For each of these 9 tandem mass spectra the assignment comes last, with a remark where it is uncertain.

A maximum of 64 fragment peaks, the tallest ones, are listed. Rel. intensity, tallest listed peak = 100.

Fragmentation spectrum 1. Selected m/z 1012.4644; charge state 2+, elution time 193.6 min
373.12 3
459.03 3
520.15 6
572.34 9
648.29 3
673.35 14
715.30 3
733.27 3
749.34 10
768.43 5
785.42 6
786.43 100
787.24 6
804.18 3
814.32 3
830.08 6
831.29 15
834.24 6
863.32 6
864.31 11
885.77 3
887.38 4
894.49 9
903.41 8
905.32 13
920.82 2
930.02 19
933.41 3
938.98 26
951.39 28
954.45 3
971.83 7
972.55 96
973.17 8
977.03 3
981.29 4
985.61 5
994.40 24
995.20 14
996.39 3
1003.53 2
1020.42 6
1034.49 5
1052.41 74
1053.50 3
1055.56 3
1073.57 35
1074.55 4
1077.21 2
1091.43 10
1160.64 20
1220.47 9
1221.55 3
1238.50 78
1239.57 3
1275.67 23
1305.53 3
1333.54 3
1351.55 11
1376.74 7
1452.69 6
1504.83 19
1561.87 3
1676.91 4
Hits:
1) [+229.1629]-DNLTLWTSDTQGDEAE | 0.99
Molecular formula: C82[13C]4H131N20[15N]O35
Calculated mass: 2022.9221 Da
Bond coverage: 11 of 15
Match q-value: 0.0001
Protein: 14-3-3 protein zeta/delta (Ywhaz, P63102)
Residues: 223-238
Species: Rattus norvegicus
Fragment matches:
373.12 3 none
459.03 3 none
520.15 6 y5
572.34 9 b3
648.29 3 y6
673.35 14 b4
715.30 3 none
733.27 3 none
749.34 10 y7
768.43 5 b5-H2O
785.42 6 none
786.43 100 b5
787.24 6 b5 isotope
804.18 3 none
814.32 3 none
830.08 6 none
831.29 15 none
834.24 6 none
863.32 6 none
864.31 11 y8
885.77 3 none
887.38 4 none
894.49 9 none
903.41 8 none
905.32 13 none
920.82 2 none
930.02 19 none
933.41 3 y9-H2O
938.98 26 none
951.39 28 y9
954.45 3 b6-H2O
971.83 7 none
972.55 96 b6
973.17 8 none
977.03 3 none
981.29 4 none
985.61 5 none
994.40 24 none
995.20 14 none
996.39 3 none
1003.53 2 precursor-H2O++
1020.42 6 none
1034.49 5 y10-H2O
1052.41 74 y10
1053.50 3 y10 isotope
1055.56 3 b7-H2O
1073.57 35 b7
1074.55 4 b7 isotope
1077.21 2 none
1091.43 10 none
1160.64 20 b8
1220.47 9 y11-H2O
1221.55 3 none
1238.50 78 y11
1239.57 3 y11 isotope
1275.67 23 b9
1305.53 3 none
1333.54 3 y12-H2O
1351.55 11 y12
1376.74 7 b10
1452.69 6 y13
1504.83 19 b11
1561.87 3 b12
1676.91 4 b13

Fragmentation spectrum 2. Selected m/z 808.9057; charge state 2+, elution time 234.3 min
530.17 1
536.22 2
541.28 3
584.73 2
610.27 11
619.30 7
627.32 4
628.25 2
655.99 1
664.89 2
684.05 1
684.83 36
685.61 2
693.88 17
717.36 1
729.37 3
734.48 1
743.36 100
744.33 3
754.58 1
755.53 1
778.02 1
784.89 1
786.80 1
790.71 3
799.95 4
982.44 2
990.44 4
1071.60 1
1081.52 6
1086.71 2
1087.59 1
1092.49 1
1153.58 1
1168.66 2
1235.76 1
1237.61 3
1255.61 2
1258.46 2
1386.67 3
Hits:
1) [+229.1629]-SFYPEEVSSMVL | 0.90
Molecular formula: C71[13C]4H114N13[15N]O23S
Calculated mass: 1615.8007 Da
Bond coverage: 5 of 11
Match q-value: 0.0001
Fragment matches:
530.17 1 none
536.22 2 y5
541.28 3 none
584.73 2 none
610.27 11 b3-NH3
619.30 7 none
627.32 4 b3
628.25 2 none
655.99 1 none
664.89 2 none
684.05 1 none
684.83 36 none
685.61 2 none
693.88 17 none
717.36 1 none
729.37 3 none
734.48 1 none
743.36 100 none
744.33 3 none
754.58 1 none
755.53 1 none
778.02 1 none
784.89 1 none
786.80 1 none
790.71 3 none
799.95 4 precursor-H2O++
982.44 2 b6
990.44 4 y9
1071.60 1 none
1081.52 6 b7
1086.71 2 none
1087.59 1 none
1092.49 1 none
1153.58 1 none
1168.66 2 none
1235.76 1 none
1237.61 3 b9-H2O
1255.61 2 b9
1258.46 2 none
1386.67 3 b10

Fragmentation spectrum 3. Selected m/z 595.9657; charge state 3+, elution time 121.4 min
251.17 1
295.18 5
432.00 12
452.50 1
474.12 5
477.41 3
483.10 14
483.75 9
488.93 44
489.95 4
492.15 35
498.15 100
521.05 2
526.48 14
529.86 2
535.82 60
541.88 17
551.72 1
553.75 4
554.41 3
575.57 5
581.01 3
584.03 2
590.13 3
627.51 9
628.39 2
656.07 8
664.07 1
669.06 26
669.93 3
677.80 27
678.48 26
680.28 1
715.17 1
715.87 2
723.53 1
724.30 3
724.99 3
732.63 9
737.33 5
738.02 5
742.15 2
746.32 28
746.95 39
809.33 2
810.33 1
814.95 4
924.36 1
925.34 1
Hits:
1) [+229.1629]-C[+57.0215]K[+229.1629]DDEFTHLY | 0.99
Molecular formula: C74[13C]8H122N16[15N]2O24S
Calculated mass: 1784.8809 Da
Bond coverage: 7 of 9
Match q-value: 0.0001
Protein: Calreticulin (Calr, P18418)
Residues: 163-172
Species: Rattus norvegicus
Fragment matches:
251.17 1 none
295.18 5 y2
432.00 12 b3++ or y3
452.50 1 none
474.12 5 none
477.41 3 none
483.10 14 none
483.75 9 none
488.93 44 none
489.95 4 none
492.15 35 none
498.15 100 b8+++
521.05 2 none
526.48 14 none
529.86 2 none
535.82 60 b9+++
541.88 17 none
551.72 1 none
553.75 4 b5++
554.41 3 none
575.57 5 none
581.01 3 none
584.03 2 none
590.13 3 precursor-H2O+++
627.51 9 b6++
628.39 2 none
656.07 8 none
664.07 1 none
669.06 26 b7-H2O++
669.93 3 none
677.80 27 b7++
678.48 26 none
680.28 1 none
715.17 1 none
715.87 2 none
723.53 1 none
724.30 3 none
724.99 3 none
732.63 9 none
737.33 5 b8-H2O++
738.02 5 none
742.15 2 none
746.32 28 b8++
746.95 39 none
809.33 2 y6
810.33 1 y6 isotope
814.95 4 none
924.36 1 y7
925.34 1 y7 isotope

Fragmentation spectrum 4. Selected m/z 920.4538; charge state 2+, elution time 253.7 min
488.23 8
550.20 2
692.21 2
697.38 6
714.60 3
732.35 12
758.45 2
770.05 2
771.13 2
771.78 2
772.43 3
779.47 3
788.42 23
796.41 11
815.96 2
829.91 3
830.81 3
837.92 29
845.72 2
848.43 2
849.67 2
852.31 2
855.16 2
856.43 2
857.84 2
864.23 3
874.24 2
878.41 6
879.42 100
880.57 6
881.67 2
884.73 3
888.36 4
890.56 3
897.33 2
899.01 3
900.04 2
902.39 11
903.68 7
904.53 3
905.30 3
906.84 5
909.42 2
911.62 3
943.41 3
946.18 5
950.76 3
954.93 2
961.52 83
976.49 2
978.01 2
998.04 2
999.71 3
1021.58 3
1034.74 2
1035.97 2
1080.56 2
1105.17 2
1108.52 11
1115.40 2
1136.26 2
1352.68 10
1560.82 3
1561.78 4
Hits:
1) [+229.1629]-EEPFFPPPEEFVF | 0.80
Fragment matches:
488.23 8 b2
550.20 2 none
692.21 2 none
697.38 6 none
714.60 3 none
732.35 12 b4
758.45 2 none
770.05 2 none
771.13 2 none
771.78 2 none
772.43 3 none
779.47 3 none
788.42 23 none
796.41 11 none
815.96 2 none
829.91 3 none
830.81 3 none
837.92 29 none
845.72 2 none
848.43 2 none
849.67 2 none
852.31 2 none
855.16 2 none
856.43 2 none
857.84 2 none
864.23 3 none
874.24 2 none
878.41 6 none
879.42 100 b5
880.57 6 b5 isotope
881.67 2 none
884.73 3 none
888.36 4 none
890.56 3 none
897.33 2 none
899.01 3 none
900.04 2 none
902.39 11 none
903.68 7 none
904.53 3 none
905.30 3 none
906.84 5 none
909.42 2 none
911.62 3 precursor-H2O++
943.41 3 y8-H2O
946.18 5 none
950.76 3 none
954.93 2 none
961.52 83 y8
976.49 2 b6
978.01 2 none
998.04 2 none
999.71 3 none
1021.58 3 none
1034.74 2 none
1035.97 2 none
1080.56 2 none
1105.17 2 none
1108.52 11 y9
1115.40 2 none
1136.26 2 none
1352.68 10 y11
1560.82 3 none
1561.78 4 none

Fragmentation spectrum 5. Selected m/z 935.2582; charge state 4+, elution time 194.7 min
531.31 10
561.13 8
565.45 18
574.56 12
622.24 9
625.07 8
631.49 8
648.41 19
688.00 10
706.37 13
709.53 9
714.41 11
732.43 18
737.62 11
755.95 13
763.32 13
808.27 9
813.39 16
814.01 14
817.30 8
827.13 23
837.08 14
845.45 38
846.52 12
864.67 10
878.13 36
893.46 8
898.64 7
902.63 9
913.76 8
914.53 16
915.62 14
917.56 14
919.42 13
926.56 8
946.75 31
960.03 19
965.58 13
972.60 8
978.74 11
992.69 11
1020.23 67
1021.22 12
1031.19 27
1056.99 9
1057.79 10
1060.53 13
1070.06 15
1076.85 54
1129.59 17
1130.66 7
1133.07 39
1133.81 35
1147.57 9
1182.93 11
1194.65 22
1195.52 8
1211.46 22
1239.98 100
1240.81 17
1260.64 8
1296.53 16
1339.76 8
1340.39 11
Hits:
1) [+229.1629]-SVDNSISQSIGGVILFHETLYQK[+229.1629]DSQGK[+229.1629] | 0.99
Molecular formula: C157[13C]12H272N39[15N]3O52
Calculated mass: 3737.0244 Da
Bond coverage: 17 of 27
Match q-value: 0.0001
Protein: Fructose-bisphosphate aldolase B (Aldob, P00884)
Residues: 65-92
Species: Rattus norvegicus
Fragment matches:
531.31 10 b3
561.13 8 none
565.45 18 none
574.56 12 none
622.24 9 none
625.07 8 y7++
631.49 8 none
648.41 19 y4
688.00 10 none
706.37 13 none
709.53 9 none
714.41 11 b5-H2O
732.43 18 b5
737.62 11 none
755.95 13 none
763.32 13 y5
808.27 9 none
813.39 16 none
814.01 14 none
817.30 8 none
827.13 23 none
837.08 14 none
845.45 38 b6
846.52 12 b6 isotope
864.67 10 none
878.13 36 y11++
893.46 8 none
898.64 7 none
902.63 9 none
913.76 8 none
914.53 16 b7-H2O
915.62 14 none
917.56 14 none
919.42 13 none
926.56 8 none
946.75 31 y12++
960.03 19 none
965.58 13 none
972.60 8 none
978.74 11 none
992.69 11 b17++ or b23+++
1020.23 67 y13++
1021.22 12 none
1031.19 27 none
1056.99 9 b18++
1057.79 10 none
1060.53 13 b8
1070.06 15 none
1076.85 54 y14++
1129.59 17 b9-H2O
1130.66 7 none
1133.07 39 y15++
1133.81 35 none
1147.57 9 b9
1182.93 11 y16++
1194.65 22 none
1195.52 8 none
1211.46 22 y17++
1239.98 100 y18++
1240.81 17 none
1260.64 8 b10
1296.53 16 y19++
1339.76 8 y20++
1340.39 11 none

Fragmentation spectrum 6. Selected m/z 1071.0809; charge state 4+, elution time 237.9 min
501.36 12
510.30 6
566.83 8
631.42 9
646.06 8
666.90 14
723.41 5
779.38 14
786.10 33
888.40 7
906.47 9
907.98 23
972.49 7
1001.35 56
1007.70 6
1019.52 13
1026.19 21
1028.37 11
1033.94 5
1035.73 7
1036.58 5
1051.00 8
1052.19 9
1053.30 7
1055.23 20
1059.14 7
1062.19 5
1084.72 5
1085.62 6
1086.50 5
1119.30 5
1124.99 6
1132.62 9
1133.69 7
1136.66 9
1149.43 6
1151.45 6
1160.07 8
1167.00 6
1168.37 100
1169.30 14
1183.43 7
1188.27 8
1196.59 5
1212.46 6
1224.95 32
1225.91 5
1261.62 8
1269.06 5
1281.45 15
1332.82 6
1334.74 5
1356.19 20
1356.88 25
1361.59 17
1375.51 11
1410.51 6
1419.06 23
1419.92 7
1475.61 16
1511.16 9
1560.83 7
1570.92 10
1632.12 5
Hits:
1) [+229.1629]-DGSASGTTLLEALDC[+57.0215]ILPPTRPTDK[+229.1629]PLRLPLQDVY | 0.90
Molecular formula: C184[13C]8H316N46[15N]2O59S
Calculated mass: 4280.3132 Da
Bond coverage: 12 of 34
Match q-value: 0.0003
Fragment matches:
501.36 12 none
510.30 6 none
566.83 8 b10++
631.42 9 b11++
646.06 8 none
666.90 14 b12++
723.41 5 none
779.38 14 y18+++
786.10 33 y11++
888.40 7 b8-H2O
906.47 9 b8
907.98 23 y21+++
972.49 7 none
1001.35 56 b9-H2O
1007.70 6 y24+++
1019.52 13 b9
1026.19 21 none
1028.37 11 none
1033.94 5 none
1035.73 7 none
1036.58 5 none
1051.00 8 none
1052.19 9 none
1053.30 7 none
1055.23 20 none
1059.14 7 none
1062.19 5 none
1084.72 5 none
1085.62 6 none
1086.50 5 none
1119.30 5 none
1124.99 6 none
1132.62 9 b10
1133.69 7 b10 isotope
1136.66 9 none
1149.43 6 none
1151.45 6 none
1160.07 8 y28+++ or y18-NH3++
1167.00 6 none
1168.37 100 y18++
1169.30 14 none
1183.43 7 none
1188.27 8 none
1196.59 5 y10-NH3
1212.46 6 y30+++
1224.95 32 y19++
1225.91 5 none
1261.62 8 b11
1269.06 5 none
1281.45 15 y20++
1332.82 6 b12
1334.74 5 none
1356.19 20 b24++
1356.88 25 none
1361.59 17 y21++
1375.51 11 none
1410.51 6 none
1419.06 23 y22++
1419.92 7 none
1475.61 16 y23++
1511.16 9 y24++
1560.83 7 b14
1570.92 10 y11
1632.12 5 y26++

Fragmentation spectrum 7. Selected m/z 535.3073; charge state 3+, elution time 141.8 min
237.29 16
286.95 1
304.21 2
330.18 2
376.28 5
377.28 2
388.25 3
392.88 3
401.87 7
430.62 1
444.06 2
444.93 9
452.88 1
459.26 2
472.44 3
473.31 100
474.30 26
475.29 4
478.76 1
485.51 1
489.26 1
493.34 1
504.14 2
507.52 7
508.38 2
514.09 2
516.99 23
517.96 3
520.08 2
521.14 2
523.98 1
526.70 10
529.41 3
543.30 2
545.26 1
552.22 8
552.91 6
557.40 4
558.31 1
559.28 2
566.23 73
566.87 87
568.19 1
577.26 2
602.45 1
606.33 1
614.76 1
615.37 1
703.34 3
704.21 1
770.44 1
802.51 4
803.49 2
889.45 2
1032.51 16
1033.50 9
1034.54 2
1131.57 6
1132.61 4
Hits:
1) [+229.1629]-IMAGTVDDVPK[+229.1629] | 0.99
Molecular formula: C65[13C]8H124N14[15N]2O21S
Calculated mass: 1602.9057 Da
Bond coverage: 4 of 10
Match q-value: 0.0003
Protein: Malectin (Mlec, Q5FVQ4)
Residues: 209-219
Species: Rattus norvegicus
Fragment matches:
237.29 16 y2++
286.95 1 none
304.21 2 none
330.18 2 none
376.28 5 y1
377.28 2 y1 isotope
388.25 3 none
392.88 3 none
401.87 7 none
430.62 1 none
444.06 2 none
444.93 9 none
452.88 1 none
459.26 2 none
472.44 3 none
473.31 100 y2
474.30 26 none
475.29 4 none
478.76 1 none
485.51 1 none
489.26 1 none
493.34 1 none
504.14 2 none
507.52 7 none
508.38 2 none
514.09 2 none
516.99 23 b8++
517.96 3 none
520.08 2 none
521.14 2 none
523.98 1 none
526.70 10 none
529.41 3 precursor-H2O+++
543.30 2 none
545.26 1 none
552.22 8 none
552.91 6 none
557.40 4 none
558.31 1 none
559.28 2 none
566.23 73 b9++ or y9++
566.87 87 none
568.19 1 none
577.26 2 none
602.45 1 none
606.33 1 none
614.76 1 none
615.37 1 none
703.34 3 b5
704.21 1 b5 isotope
770.44 1 none
802.51 4 none
803.49 2 none
889.45 2 none
1032.51 16 b8
1033.50 9 b8 isotope
1034.54 2 none
1131.57 6 b9
1132.61 4 b9 isotope

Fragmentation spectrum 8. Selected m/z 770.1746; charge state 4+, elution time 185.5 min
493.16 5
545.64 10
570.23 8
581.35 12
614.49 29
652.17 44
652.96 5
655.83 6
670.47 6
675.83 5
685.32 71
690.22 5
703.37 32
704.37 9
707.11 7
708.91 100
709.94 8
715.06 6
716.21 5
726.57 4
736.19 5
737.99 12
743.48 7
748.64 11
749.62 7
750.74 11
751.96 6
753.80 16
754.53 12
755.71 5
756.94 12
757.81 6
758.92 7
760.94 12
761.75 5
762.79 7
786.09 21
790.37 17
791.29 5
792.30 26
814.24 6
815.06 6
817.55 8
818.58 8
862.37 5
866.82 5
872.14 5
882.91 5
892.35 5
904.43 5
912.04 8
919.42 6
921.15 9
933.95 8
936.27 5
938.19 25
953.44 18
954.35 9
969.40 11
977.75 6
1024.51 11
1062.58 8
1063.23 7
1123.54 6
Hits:
1) [+229.1629]-LLK[+229.1629]FC[+57.0215]QQHDIVIVAYSPLGTC[+57.0215]R via the M+1 peak | 0.99
Molecular formula: C133[13C]8H228N34[15N]2O36S2
Calculated mass: 3075.6767 Da
Bond coverage: 7 of 21
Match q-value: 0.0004
Protein: RCG27878 (Akr1d1, A6IEQ7)
Residues: 204-225
Species: Rattus norvegicus
Fragment matches:
493.16 5 y4
545.64 10 none
570.23 8 none
581.35 12 none
614.49 29 b11+++
652.17 44 b12+++
652.96 5 none
655.83 6 none
670.47 6 none
675.83 5 none
685.32 71 b13+++
690.22 5 none
703.37 32 y6
704.37 9 y6 isotope
707.11 7 none
708.91 100 b14+++
709.94 8 none
715.06 6 none
716.21 5 none
726.57 4 none
736.19 5 none
737.99 12 none
743.48 7 none
748.64 11 none
749.62 7 none
750.74 11 none
751.96 6 none
753.80 16 none
754.53 12 none
755.71 5 none
756.94 12 none
757.81 6 none
758.92 7 none
760.94 12 none
761.75 5 none
762.79 7 none
786.09 21 none
790.37 17 y7
791.29 5 y7 isotope
792.30 26 b16+++
814.24 6 none
815.06 6 none
817.55 8 none
818.58 8 none
862.37 5 none
866.82 5 none
872.14 5 none
882.91 5 none
892.35 5 none
904.43 5 none
912.04 8 none
919.42 6 none
921.15 9 b11++
933.95 8 none
936.27 5 none
938.19 25 none
953.44 18 y8
954.35 9 y8 isotope
969.40 11 none
977.75 6 b12++
1024.51 11 y9
1062.58 8 b14++
1063.23 7 none
1123.54 6 y10

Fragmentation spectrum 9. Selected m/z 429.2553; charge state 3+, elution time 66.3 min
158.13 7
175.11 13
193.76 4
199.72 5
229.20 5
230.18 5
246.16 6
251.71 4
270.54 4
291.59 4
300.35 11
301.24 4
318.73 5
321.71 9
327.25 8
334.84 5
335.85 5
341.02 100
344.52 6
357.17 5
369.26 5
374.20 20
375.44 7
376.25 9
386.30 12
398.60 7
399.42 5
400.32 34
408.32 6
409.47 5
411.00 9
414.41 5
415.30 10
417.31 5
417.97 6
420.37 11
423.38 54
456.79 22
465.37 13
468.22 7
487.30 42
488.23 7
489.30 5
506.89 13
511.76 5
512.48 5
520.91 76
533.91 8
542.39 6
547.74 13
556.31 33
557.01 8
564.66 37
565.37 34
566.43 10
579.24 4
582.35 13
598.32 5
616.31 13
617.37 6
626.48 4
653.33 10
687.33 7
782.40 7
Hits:
1) [+229.1629]-RVNAELQAR | 0.99
Molecular formula: C51[13C]4H97N18[15N]O16
Calculated mass: 1284.7465 Da
Bond coverage: 7 of 8
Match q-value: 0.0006
Protein: Apoptosis-inducing factor 1, mitochondrial (Aifm1, Q9JM53)
Residues: 421-429
Species: Rattus norvegicus
Fragment matches:
158.13 7 y1-NH3
175.11 13 y1
193.76 4 none
199.72 5 none
229.20 5 none
230.18 5 none
246.16 6 y2
251.71 4 none
270.54 4 none
291.59 4 none
300.35 11 b3++ or y5-NH3++
301.24 4 none
318.73 5 none
321.71 9 none
327.25 8 none
334.84 5 none
335.85 5 none
341.02 100 none
344.52 6 none
357.17 5 y3-NH3
369.26 5 none
374.20 20 y3
375.44 7 none
376.25 9 none
386.30 12 b1
398.60 7 none
399.42 5 none
400.32 34 b5++
408.32 6 none
409.47 5 none
411.00 9 none
414.41 5 none
415.30 10 none
417.31 5 none
417.97 6 none
420.37 11 none
423.38 54 precursor-H2O+++
456.79 22 b6++
465.37 13 none
468.22 7 none
487.30 42 y4
488.23 7 y4 isotope
489.30 5 none
506.89 13 none
511.76 5 none
512.48 5 none
520.91 76 b7++
533.91 8 none
542.39 6 none
547.74 13 none
556.31 33 b8++
557.01 8 none
564.66 37 none
565.37 34 none
566.43 10 none
579.24 4 none
582.35 13 b3-NH3
598.32 5 none
616.31 13 y5
617.37 6 y5 isotope
626.48 4 none
653.33 10 none
687.33 7 y6
782.40 7 none

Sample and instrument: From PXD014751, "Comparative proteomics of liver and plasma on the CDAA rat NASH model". The sample material stems from Rattus norvegicus. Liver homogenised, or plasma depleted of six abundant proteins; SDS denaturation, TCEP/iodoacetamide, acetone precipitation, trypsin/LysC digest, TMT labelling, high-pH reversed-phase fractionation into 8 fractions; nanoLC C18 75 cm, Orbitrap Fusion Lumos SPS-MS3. Experimental condition: strain: Han Wistar (RjHan:WI); time: 12 weeks on diet; diet: CDAA and CSAA animals mixed in one TMT plex. The digestion used trypsin. Spectra were acquired by CID fragmentation; the instrument was Orbitrap Fusion Lumos. Fragment masses are of low resolution, good to about 0.5 m/z.